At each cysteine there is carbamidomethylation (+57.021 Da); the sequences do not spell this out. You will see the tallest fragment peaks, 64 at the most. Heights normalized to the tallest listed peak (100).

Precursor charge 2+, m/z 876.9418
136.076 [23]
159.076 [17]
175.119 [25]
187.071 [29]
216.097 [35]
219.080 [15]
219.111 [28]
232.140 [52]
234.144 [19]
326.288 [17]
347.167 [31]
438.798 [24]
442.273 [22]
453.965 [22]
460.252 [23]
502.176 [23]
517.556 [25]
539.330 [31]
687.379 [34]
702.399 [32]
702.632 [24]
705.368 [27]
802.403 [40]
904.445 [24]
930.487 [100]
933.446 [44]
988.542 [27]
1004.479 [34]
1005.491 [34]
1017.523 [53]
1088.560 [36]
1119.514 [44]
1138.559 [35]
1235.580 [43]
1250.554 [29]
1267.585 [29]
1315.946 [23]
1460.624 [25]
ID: AFLSVM[+15.9949]ASPQSLCGLR
ID confidence: probable, 90%
Modified residues: oxidation on M6 | Formula: C75H125N21O23S2 | Calculated monoisotopic mass: 1751.8699 Da | Bond coverage: 7 of 15 | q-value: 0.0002 | From protein: Alpha-2-macroglobulin-P (A2m, Q6GQT1) | Location: 589-604 | Organism: Mus musculus | Order not shown by the fragments: A1-F2, L3-V5, P9-Q10, S11-L15
Peak labels: 930.487 = y8+, 1017.523 = y9+, 1235.580 = y11+, 1088.560 = y10+, 219.111 = b2+, 705.368 = y6+, 175.119 = y1+
Looks chimeric with: DAEDAMDAMDGAVLDGR (2+), giving 187.071 = b2+, 232.140 = y2+, 347.167 = y3+, 460.252 = y4+, 502.176 = b5+, 687.379 = y7+, 802.403 = y8+, 933.446 = y9+, 1004.479 = y10+, 1119.514 = y11+, 1250.554 = y12+

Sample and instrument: Sample from Mus musculus. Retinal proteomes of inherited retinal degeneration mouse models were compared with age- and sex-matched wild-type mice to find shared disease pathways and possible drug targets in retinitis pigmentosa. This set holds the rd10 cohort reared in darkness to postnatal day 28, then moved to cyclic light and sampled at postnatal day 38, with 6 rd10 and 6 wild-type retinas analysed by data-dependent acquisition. Recorded for this sample: material: retina; genotype: Pde6b rd10 homozygous; health: retinitis pigmentosa model; time: postnatal day 38; setting: dark rearing to postnatal day 28, then cyclic light rearing for 9 days; sex: female. Peptides were generated by digestion with trypsin. Acquisition details: instrument Q Exactive, fragmentation HCD.